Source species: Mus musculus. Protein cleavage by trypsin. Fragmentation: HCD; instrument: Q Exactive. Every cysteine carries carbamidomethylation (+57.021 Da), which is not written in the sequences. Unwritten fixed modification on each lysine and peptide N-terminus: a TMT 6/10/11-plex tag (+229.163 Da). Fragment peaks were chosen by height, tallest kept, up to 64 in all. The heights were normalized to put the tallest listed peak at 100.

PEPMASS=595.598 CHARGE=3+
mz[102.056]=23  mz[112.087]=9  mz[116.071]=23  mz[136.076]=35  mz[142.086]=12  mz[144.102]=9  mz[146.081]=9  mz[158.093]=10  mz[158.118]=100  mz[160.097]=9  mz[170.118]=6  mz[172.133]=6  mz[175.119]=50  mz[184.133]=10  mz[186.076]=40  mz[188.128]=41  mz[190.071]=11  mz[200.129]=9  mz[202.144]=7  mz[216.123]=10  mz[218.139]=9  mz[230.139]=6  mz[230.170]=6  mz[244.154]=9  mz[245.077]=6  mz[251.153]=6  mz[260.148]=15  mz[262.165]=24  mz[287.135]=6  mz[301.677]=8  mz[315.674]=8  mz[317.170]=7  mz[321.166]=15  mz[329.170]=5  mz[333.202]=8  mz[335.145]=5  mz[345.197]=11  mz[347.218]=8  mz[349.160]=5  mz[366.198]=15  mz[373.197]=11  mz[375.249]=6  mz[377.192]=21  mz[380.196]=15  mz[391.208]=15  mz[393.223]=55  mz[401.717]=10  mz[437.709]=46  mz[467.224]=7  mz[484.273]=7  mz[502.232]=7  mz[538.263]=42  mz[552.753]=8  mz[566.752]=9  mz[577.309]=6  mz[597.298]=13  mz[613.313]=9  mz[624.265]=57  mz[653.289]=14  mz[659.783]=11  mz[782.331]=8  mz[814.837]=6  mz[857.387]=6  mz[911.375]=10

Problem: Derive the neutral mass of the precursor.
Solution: 1783.772 Da, found by subtracting 1.00728 from the m/z and multiplying the difference by 3.

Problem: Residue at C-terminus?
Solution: That is arginine (R).

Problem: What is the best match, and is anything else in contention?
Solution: DREEDEEDAYER - 99%

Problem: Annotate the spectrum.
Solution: 102.056 imm E | 112.087 imm R-17 | 136.076 imm Y | 158.093 y(1)-17 | 175.119 y(1) | 230.170 intact tag | 251.153 b(2)^2+ | 287.135 y(2)-17 | 315.674 b(3)^2+ | 345.197 b(1) | 380.196 b(4)^2+ | 437.709 b(5)^2+ | 467.224 y(3) | 484.273 b(2)-17 | 502.232 b(6)^2+ | 538.263 y(4) | 566.752 b(7)^2+ | 613.313 b(3)-17 | 624.265 b(8)^2+ | 653.289 y(5) | 659.783 b(9)^2+ | 782.331 y(6) | 857.387 b(5)-17 | 911.375 y(7)

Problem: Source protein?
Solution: RNA-binding protein 25 (Rbm25, B2RY56), residues 427 to 438.

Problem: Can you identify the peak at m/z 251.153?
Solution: The signal at m/z 251.153 corresponds to b(2)^2+, namely the first 2 residues (DR), charge 2+.